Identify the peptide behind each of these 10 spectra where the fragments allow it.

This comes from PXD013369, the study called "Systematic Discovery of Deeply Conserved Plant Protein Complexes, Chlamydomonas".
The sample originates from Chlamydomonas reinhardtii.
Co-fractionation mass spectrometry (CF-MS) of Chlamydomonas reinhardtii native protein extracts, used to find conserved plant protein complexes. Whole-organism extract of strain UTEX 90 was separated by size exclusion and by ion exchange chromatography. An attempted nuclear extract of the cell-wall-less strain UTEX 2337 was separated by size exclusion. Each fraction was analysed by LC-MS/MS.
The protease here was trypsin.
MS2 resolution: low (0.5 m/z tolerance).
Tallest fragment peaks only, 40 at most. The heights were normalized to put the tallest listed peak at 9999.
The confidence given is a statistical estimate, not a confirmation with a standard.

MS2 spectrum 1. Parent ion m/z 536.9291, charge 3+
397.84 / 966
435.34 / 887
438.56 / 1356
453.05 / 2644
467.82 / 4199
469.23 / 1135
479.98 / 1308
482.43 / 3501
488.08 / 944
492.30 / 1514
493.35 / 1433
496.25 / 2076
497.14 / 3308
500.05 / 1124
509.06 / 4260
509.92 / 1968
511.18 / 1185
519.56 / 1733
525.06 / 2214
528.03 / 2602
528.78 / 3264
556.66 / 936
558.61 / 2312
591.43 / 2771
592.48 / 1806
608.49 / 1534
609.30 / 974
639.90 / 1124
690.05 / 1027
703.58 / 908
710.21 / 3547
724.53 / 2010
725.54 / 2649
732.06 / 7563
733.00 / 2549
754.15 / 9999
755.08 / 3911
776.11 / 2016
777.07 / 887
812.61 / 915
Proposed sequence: GTAYVVYEDIYDAK picked at isotope +2 (65%)
Assignments: 492.30: b(5); 496.25: y(4); 500.05: b(9)^2+ or y(8)-H2O^2+; 509.06: y(8)^2+; 556.66: b(10)^2+; 558.61: y(9)^2+; 591.43: b(6) or y(5)-H2O; 724.53: y(6)

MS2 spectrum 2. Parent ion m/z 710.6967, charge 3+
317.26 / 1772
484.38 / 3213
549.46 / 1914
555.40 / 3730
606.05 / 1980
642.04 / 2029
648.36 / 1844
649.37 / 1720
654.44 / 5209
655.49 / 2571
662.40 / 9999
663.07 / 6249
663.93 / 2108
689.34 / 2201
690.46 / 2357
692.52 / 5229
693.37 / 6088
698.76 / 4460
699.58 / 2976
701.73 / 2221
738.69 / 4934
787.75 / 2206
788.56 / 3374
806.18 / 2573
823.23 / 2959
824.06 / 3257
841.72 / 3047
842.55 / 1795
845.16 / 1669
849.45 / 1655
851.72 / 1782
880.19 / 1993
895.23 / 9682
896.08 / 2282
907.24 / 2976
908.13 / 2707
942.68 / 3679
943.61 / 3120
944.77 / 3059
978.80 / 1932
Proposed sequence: TVESYGLC[Carbamidomethyl]GFDFVVAPLVR picked at isotope +1 (60%)
Assignments: 484.38: y(4); 555.40: y(5); 654.44: y(6); 655.49: y(6) M+1; 690.46: y(12)^2+; 738.69: b(13)^2+; 787.75: b(14)^2+

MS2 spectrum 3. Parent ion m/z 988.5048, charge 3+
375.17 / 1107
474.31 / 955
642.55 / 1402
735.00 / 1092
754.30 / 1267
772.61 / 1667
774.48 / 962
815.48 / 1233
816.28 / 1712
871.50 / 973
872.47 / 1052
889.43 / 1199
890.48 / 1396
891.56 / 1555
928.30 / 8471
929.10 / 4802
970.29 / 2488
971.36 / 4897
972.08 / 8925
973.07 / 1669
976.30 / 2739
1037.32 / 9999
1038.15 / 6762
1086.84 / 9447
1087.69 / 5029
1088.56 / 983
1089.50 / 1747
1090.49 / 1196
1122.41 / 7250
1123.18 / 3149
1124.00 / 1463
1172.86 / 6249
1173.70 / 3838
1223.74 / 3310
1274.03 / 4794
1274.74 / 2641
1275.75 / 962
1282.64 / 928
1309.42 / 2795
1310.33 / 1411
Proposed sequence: MAAAATTTAVMSPAAAGPGAAEAPPQPAKPTR picked at isotope +2 (90%)
Modified residues: none
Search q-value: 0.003
Protein match: Uncharacterized protein (CHLRE_03g162150v5, A0A2K3DWH3)
Assignments: 871.50: b(10)-H2O; 889.43: b(10); 928.30: y(20)^2+; 971.36: y(21)^2+; 1037.32: y(22)^2+; 1086.84: y(23)^2+; 1089.50: b(12)-H2O; 1090.49: b(12)-H2O M+1; 1122.41: y(24)^2+; 1172.86: y(25)^2+; 1274.03: y(27)^2+; 1309.42: y(28)^2+

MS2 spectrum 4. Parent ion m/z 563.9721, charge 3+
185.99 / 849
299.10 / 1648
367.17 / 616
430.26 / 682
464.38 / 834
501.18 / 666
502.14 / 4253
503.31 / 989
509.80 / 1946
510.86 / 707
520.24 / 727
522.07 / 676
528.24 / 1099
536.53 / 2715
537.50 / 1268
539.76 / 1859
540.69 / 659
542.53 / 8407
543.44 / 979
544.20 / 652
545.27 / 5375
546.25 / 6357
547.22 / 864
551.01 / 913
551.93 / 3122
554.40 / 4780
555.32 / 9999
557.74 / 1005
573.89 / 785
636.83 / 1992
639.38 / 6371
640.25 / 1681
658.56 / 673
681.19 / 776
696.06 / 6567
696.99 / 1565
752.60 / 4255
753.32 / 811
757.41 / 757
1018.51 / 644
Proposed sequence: ANLIMKPTFHM[Oxidation]TIR picked at isotope +1 (95%)
Modified residues: oxidation on M11
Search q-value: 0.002
Protein match: Large ribosomal subunit protein uL22c (ERY2, Q84U21)
Assignments: 185.99: b(2); 299.10: b(3); 464.38: y(11)^3+; 502.14: y(12)^3+; 509.80: y(8)^2+; 536.53: y(4); 537.50: y(4) M+1; 557.74: prec-H2O^3+; 573.89: y(9)^2+; 639.38: y(10)^2+; 696.06: y(11)^2+; 752.60: y(12)^2+; 1018.51: y(8)

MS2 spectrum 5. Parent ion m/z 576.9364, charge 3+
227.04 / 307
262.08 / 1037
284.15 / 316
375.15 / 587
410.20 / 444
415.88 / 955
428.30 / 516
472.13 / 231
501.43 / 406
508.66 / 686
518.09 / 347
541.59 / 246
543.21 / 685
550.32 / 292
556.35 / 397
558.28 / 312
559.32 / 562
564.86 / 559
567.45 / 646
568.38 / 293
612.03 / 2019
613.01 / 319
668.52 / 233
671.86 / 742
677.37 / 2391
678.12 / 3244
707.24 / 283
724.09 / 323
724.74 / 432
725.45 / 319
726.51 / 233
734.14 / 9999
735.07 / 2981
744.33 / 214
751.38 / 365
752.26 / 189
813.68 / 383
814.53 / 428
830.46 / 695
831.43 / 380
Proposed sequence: TC[Carbamidomethyl]IMGMGFPTDNQKK picked at isotope +1 (99%)
Modified residues: carbamidomethylation on C2
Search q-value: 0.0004
Protein match: Peptidase M11 gametolysin domain-containing protein (CHLRE_06g278165v5, A0A2K3DP12)
Assignments: 262.08: b(2); 375.15: b(3); 415.88: y(7)^2+; 612.03: y(11)^2+; 677.37: y(12)^2+; 734.14: y(13)^2+; 751.38: b(7); 752.26: b(7) M+1; 830.46: y(7); 831.43: y(7) M+1

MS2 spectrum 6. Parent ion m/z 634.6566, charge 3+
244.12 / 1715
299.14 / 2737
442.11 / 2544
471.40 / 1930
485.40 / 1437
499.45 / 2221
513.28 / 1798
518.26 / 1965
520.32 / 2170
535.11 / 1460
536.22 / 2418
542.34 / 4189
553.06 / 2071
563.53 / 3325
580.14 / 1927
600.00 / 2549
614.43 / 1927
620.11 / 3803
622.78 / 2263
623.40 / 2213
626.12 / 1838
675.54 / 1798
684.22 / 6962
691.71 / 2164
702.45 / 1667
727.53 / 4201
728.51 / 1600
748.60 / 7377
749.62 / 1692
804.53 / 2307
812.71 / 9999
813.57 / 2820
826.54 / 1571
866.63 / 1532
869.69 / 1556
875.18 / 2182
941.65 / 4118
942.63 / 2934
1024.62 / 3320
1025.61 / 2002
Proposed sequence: YNQEQIQELAHISATR picked at isotope +1 (99%)
Modified residues: none
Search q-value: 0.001
Protein match: Uncharacterized protein (CHLRE_02g087600v5, A0A2K3E133)
Assignments: 499.45: y(9)^2+ or y(13)^3+; 518.26: b(4)-NH3; 535.11: b(4); 542.34: y(14)^3+; 563.53: y(10)^2+; 580.14: y(15)^3+; 620.11: y(11)^2+; 684.22: y(6) or y(12)^2+; 748.60: y(13)^2+; 812.71: y(14)^2+; 869.69: y(15)^2+

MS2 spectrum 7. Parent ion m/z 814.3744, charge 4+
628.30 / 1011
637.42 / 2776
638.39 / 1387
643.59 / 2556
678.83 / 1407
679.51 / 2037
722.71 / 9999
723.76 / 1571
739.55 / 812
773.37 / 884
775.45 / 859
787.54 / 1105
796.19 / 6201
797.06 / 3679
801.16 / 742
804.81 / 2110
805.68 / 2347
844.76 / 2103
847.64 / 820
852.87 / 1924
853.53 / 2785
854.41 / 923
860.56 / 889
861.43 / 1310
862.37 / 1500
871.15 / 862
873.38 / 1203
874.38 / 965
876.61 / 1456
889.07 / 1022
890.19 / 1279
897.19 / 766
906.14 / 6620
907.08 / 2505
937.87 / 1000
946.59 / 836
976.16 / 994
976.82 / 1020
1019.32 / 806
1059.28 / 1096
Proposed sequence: INGPDMSQFEDEDANFSAPVEHSVPAPQPK picked at isotope +1 (85%)
Modified residues: none
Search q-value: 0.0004
Protein match: Uncharacterized protein (CHLRE_06g308850v5, A0A2K3DRI2)
Assignments: 628.30: b(6); 637.42: y(6); 638.39: y(6) M+1; 722.71: y(14)^2+; 796.19: y(15)^2+; 852.87: y(16)^2+; 897.19: b(16)-H2O^2+; 906.14: b(16)^2+

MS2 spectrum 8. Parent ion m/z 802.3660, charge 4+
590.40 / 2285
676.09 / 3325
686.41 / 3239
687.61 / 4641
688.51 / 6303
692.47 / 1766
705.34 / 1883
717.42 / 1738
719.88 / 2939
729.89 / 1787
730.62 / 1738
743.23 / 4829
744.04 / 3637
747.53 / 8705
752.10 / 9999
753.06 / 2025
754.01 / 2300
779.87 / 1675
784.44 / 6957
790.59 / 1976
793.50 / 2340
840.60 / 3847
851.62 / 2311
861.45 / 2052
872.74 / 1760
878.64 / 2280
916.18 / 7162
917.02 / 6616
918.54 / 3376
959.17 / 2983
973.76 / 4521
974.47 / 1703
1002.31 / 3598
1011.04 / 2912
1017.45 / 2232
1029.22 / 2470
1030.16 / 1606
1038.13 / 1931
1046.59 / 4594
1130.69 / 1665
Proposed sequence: AEEKDLMEALQDEAKQPAGFC[Carbamidomethyl]HDTAQDR picked at isotope +3 (85%)
Modified residues: carbamidomethylation on C21
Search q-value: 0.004
Protein match: ABC transporter domain-containing protein (CHLRE_01g034950v5, A0A2K3E754)
Assignments: 590.40: y(5); 686.41: b(6); 687.61: b(12)^2+; 705.34: y(6); 729.89: y(19)^3+; 752.10: b(13)^2+ or y(13)^2+; 851.62: y(15)^2+ or b(15)^2+; 959.17: y(25)^3+; 973.76: y(17)^2+; 1002.31: y(8); 1017.45: b(9); 1130.69: b(10)

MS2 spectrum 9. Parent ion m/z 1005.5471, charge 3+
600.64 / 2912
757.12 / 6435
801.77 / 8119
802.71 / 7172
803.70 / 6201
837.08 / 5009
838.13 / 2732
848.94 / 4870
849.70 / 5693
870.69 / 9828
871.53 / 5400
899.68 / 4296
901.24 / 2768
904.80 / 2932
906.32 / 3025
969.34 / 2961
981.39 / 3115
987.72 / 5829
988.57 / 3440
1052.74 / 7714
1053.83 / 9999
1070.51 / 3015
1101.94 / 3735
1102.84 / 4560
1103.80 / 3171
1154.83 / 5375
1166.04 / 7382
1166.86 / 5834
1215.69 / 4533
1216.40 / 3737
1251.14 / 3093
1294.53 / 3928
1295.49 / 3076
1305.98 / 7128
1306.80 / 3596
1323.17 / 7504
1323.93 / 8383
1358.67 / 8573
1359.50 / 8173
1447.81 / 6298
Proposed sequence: AAGVAGSAVGELAAQ[Deamidated]GHLSLGPC[Carbamidomethyl]LRPILEAK (40%)
Assignments: 901.24: b(21)-H2O^2+; 906.32: y(27)^3+; 981.39: y(18)^2+; 1166.04: y(22)^2+; 1215.69: y(23)^2+; 1251.14: y(24)^2+; 1294.53: y(25)^2+; 1323.17: y(26)^2+; 1358.67: y(27)^2+

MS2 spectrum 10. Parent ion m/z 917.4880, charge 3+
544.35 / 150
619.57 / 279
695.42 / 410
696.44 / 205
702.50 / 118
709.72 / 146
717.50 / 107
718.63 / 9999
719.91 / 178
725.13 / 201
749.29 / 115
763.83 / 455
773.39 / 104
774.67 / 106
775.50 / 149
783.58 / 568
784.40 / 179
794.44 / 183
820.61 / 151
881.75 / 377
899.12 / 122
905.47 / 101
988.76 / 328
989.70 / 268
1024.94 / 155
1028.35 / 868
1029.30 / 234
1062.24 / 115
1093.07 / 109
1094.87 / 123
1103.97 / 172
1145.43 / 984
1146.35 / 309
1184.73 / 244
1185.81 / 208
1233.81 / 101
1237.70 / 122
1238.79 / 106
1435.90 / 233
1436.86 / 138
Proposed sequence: DRAPAALPPVPVPGSSPGPAAAASAPAGSGR picked at isotope +1 (60%)
Assignments: 619.57: y(15)^2+; 695.42: b(7); 696.44: b(7) M+1; 783.58: y(19)^2+; 881.75: y(21)^2+; 988.76: b(10); 1028.35: y(24)^2+; 1184.73: b(12); 1185.81: b(12) M+1